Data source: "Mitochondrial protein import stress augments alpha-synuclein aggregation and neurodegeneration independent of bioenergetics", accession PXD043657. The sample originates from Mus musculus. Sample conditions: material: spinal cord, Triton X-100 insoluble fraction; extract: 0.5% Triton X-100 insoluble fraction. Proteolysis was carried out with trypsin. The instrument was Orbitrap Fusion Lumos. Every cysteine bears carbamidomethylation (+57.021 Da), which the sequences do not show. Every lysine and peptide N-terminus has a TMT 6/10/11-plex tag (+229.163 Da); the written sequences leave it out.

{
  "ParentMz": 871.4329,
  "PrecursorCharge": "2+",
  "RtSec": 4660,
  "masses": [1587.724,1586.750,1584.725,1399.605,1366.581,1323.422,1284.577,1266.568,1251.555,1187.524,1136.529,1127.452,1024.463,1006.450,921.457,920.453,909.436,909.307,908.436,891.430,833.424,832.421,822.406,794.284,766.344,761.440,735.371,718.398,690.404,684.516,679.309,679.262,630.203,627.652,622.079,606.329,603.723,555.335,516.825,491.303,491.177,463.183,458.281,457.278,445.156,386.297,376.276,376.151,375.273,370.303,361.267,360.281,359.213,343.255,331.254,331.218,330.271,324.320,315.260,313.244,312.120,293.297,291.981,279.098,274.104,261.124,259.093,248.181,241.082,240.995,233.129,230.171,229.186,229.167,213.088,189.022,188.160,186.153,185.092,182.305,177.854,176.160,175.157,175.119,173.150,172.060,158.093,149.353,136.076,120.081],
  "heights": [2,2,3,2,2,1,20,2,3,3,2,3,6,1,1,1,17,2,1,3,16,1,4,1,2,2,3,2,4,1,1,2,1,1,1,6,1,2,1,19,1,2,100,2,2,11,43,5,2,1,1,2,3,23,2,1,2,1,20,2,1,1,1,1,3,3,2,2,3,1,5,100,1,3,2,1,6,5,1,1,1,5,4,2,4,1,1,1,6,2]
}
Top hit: LDPYDSSEDDK - almost certain, 99%
Modified residues: only the fixed ones; Formula: C69[13C]8H118N14[15N]2O29; Mass error: +3.0 ppm; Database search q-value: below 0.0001; Source protein: Septin-4 (Septin4, P28661); Protein's organism: Mus musculus; Measured neutral mass: 1740.851 Da; Residues the ladder does not order: none
Peak identities: 458.281: b2 | 230.171: whole tag | 376.276: y1 | 343.255: b1 | 315.260: a1 | 1284.577: y9 | 491.303: y2 | 909.436: y6 | 833.424: b5 | 606.329: y3 | 1024.463: y7 | 136.076: immonium Y | 376.151: DPY internal | 233.129: PY-CO internal | 690.404: a4 | 822.406: y5 | 1187.524: y8 | 1251.555: b9 | 261.124: PY internal | 891.430: y6-H2O | 735.371: y4 | 1136.529: b8 | 718.398: b4 | 213.088: DP internal | 463.183: PYDS internal | 1266.568: y9-H2O | 1399.605: y10 | 1366.581: b10 | 555.335: b3 | 679.262: PYDSSE internal | 491.177: DPYD internal | 185.092: DP-CO internal | 1006.450: y7-H2O | 920.453: b6 | 279.098: YD internal